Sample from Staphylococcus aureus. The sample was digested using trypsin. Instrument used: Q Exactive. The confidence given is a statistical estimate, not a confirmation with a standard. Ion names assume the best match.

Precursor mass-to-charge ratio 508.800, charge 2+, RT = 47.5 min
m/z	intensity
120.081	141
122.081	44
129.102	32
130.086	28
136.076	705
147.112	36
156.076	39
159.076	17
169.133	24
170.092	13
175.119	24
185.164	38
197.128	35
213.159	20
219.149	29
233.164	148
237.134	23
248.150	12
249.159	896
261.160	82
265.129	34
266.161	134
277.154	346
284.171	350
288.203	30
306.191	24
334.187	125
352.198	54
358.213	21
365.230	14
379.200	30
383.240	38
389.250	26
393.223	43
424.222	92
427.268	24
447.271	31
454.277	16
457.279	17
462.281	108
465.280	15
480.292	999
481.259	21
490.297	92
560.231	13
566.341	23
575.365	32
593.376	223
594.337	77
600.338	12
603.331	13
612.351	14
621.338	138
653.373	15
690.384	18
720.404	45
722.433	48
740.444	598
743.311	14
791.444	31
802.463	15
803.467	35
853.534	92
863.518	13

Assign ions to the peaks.
480.292 is y(4); 249.159 is a(2); 136.076 is immonium Y; 740.444 is y(6); 284.171 is y(2); 277.154 is b(2); 593.376 is y(5); 233.164 is internal LF-CO; 120.081 is immonium F; 266.161 is y(2)-H2O; 334.187 is internal PVH; 462.281 is y(4)-H2O; 853.534 is y(7); 424.222 is b(3); 261.160 is internal LF; 383.240 is y(3); 147.112 is y(1); 197.128 is internal PV; 129.102 is y(1)-H2O; 447.271 is internal IPVH; 130.086 is y(1)-NH3; 169.133 is internal PV-CO; 427.268 is y(7)²⁺; 237.134 is internal VH; 358.213 is internal FIP; 457.279 is internal FIPV; 365.230 is y(3)-H2O

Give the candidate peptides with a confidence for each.
YLFIPVHK (99%)

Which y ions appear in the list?
y1, y2, y3, y4, y5, y6 and y7.